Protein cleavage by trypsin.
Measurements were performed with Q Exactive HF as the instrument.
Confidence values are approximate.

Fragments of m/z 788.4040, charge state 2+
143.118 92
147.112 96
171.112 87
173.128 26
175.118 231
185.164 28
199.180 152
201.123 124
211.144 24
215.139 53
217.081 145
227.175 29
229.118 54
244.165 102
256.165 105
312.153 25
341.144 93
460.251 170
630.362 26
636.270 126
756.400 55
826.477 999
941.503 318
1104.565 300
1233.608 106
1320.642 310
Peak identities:
175.118,y1 +R
460.251,y4 +Q[Deamidated]VG
630.362,y6 +AV
826.477,y8 +PV
941.503,y9 +D
1104.565,y10 +Y
1233.608,y11 +E
1320.642,y12 +S
256.165,b3 +AAI
143.118,internal VA-CO
171.112,internal VA
173.128,internal IS-CO
201.123,internal IS
217.081,internal SE
229.118,internal VQ[Deamidated]
312.153,internal DPV
Candidate sequences:
* AAISEYDPVAVQ[Deamidated]VGR - strong, 95%
Modifications: deamidation on Q12
Formula: C69H110N18O24
Calculated monoisotopic mass: 1574.7940 Da
Matched intensity: 80%
Bonds covered: 8 of 14
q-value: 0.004
Order not shown by the fragments: A1-I3, P8-V9, A10-V11, Q12-G14